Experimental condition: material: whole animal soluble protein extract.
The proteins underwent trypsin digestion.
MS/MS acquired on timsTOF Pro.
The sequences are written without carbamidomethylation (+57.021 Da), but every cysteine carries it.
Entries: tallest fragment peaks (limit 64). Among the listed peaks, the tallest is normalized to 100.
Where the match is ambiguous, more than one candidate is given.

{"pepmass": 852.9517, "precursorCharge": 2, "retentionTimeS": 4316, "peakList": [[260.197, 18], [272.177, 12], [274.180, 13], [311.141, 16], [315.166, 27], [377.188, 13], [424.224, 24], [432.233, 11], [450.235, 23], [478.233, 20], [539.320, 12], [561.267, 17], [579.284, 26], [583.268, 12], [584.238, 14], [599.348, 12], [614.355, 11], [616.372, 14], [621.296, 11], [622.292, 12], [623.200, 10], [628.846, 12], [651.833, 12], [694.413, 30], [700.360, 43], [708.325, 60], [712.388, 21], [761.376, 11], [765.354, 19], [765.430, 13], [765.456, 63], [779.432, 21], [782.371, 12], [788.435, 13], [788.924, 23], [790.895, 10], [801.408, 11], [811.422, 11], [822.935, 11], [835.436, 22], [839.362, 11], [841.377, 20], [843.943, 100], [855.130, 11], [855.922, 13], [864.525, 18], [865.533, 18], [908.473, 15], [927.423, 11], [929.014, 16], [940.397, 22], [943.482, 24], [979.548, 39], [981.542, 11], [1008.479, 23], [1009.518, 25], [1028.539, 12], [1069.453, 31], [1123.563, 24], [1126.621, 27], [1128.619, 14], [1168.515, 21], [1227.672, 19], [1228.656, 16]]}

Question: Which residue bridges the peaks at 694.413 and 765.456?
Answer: Delta = 71.043; match: alanine (A) (residue mass 71.037).

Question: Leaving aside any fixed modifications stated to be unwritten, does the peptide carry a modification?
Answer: No, nothing to report.

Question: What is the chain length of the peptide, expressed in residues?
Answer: Residue count: 15.

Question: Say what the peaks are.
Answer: y2 (260.197); y6 (694.413); y7 (765.456); y8 (864.525); y9 (979.548); y10 (1126.621); y11 (1227.672); y14++ (788.435); b3 (315.166); b4 (478.233); b5 (579.284); b7 (841.377); y14-H2O++ (779.432); b5-H2O (561.267); b11-H2O++ (621.296); a4 (450.235); precursor-H2O++ (843.943); y8 M+1 (865.533)

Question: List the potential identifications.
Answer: EKGYTFDVAFTSVLK
Reliability: firm, 99%
Other contenders: -

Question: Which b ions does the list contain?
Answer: b3, b4, b5 and b7.